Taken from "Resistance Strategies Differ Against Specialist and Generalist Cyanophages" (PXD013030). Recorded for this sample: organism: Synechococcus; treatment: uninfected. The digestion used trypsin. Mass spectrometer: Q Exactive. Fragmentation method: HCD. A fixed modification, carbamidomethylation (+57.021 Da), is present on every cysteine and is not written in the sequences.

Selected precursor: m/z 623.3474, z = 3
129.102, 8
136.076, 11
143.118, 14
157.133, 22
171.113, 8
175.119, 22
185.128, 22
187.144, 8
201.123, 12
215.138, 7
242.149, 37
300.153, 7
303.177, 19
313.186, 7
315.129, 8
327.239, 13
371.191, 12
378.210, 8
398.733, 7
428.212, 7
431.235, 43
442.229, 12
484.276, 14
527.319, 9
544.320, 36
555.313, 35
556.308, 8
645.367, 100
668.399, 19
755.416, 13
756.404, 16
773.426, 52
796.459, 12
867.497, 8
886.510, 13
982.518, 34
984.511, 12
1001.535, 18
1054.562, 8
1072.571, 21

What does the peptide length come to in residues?
Number of residues: 17.

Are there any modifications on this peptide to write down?
No modifications to list.

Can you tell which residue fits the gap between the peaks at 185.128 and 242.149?
The residue mass of glycine (G) is 57.021, which matches the gap of 57.021.

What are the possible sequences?
LAGLEALQADLQTIQQR (99%)

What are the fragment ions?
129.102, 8 ?
136.076, 11 ?
143.118, 14 internal-GL-CO
157.133, 22 a(2)
171.113, 8 internal-GL
175.119, 22 y(1)
185.128, 22 b(2)
187.144, 8 internal-TI-CO
201.123, 12 ?
215.138, 7 internal-TI
242.149, 37 b(3)
300.153, 7 internal-GLE
303.177, 19 y(2)
313.186, 7 internal-ALQ
315.129, 8 internal-QAD
327.239, 13 ?
371.191, 12 internal-AGLE
378.210, 8 y(6)-H2O^2
398.733, 7 ?
428.212, 7 internal-LQAD
431.235, 43 y(3)
442.229, 12 internal-EALQ
484.276, 14 b(5)
527.319, 9 a(6)
544.320, 36 y(4)
555.313, 35 b(6)
556.308, 8 ?
645.367, 100 y(5)
668.399, 19 b(7)
755.416, 13 y(6)-H2O
756.404, 16 y(6)-NH3
773.426, 52 y(6)
796.459, 12 b(8)
867.497, 8 b(9)
886.510, 13 y(7)
982.518, 34 b(10)
984.511, 12 y(8)-NH3
1001.535, 18 y(8)
1054.562, 8 y(9)-H2O
1072.571, 21 y(9)

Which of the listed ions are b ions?
b2, b3, b5, b6, b7, b8, b9 and b10.